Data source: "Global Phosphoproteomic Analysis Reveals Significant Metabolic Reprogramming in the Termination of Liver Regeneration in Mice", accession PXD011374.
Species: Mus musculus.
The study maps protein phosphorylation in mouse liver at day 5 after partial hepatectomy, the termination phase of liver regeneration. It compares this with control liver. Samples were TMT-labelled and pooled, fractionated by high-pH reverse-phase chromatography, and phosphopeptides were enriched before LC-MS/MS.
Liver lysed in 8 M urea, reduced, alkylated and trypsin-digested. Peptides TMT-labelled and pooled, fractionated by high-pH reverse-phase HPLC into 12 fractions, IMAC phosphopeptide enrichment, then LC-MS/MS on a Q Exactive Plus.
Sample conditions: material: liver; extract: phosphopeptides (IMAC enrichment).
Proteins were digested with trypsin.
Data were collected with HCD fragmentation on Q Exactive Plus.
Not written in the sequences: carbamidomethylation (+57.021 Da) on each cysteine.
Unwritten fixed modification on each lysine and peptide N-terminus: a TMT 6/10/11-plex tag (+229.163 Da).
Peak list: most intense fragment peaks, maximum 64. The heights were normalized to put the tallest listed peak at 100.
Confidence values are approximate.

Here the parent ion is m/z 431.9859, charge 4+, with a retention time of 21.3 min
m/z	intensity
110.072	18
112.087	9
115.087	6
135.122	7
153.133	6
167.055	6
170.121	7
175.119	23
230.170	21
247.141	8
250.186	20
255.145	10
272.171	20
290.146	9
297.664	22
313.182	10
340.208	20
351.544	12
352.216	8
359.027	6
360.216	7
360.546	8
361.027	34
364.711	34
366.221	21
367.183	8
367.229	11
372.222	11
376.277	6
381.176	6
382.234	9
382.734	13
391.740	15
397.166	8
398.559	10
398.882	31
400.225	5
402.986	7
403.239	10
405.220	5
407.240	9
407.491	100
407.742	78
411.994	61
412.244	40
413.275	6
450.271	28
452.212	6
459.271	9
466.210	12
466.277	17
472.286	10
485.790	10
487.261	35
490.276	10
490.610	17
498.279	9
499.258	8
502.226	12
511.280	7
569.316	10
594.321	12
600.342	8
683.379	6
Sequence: KAGS(+79.97)DAAASRPR
Estimated confidence: 90%
Molecular formula: C63[13C]8H124N21[15N]2O24P
Calculated monoisotopic mass: 1723.9136 Da
Mass error: +0.5 ppm
Explained intensity: 36%
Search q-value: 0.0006
Protein match: Large ribosomal subunit protein eL6 (Rpl6, P47911)
Protein's organism: Mus musculus
Fragment annotation:
110.072	18	?
112.087	9	immonium R-NH3
115.087	6	?
135.122	7	?
153.133	6	?
167.055	6	?
170.121	7	?
175.119	23	y1
230.170	21	cleaved tag
247.141	8	?
250.186	20	?
255.145	10	y2-NH3
272.171	20	y2
290.146	9	?
297.664	22	?
313.182	10	?
340.208	20	?
351.544	12	?
352.216	8	?
359.027	6	?
360.216	7	?
360.546	8	?
361.027	34	?
364.711	34	y7++
366.221	21	?
367.183	8	?
367.229	11	?
372.222	11	?
376.277	6	?
381.176	6	?
382.234	9	?
382.734	13	?
391.740	15	?
397.166	8	?
398.559	10	?
398.882	31	?
400.225	5	?
402.986	7	?
403.239	10	?
405.220	5	?
407.240	9	?
407.491	100	precursor-H3PO4++++
407.742	78	precursor-H3PO4++++ isotope
411.994	61	?
412.244	40	?
413.275	6	?
450.271	28	b5-H3PO4++
452.212	6	?
459.271	9	?
466.210	12	?
466.277	17	?
472.286	10	?
485.790	10	b6-H3PO4++
487.261	35	?
490.276	10	?
490.610	17	?
498.279	9	y4-NH3
499.258	8	b5++
502.226	12	?
511.280	7	?
569.316	10	y5-NH3
594.321	12	?
600.342	8	b9-H3PO4++
683.379	6	?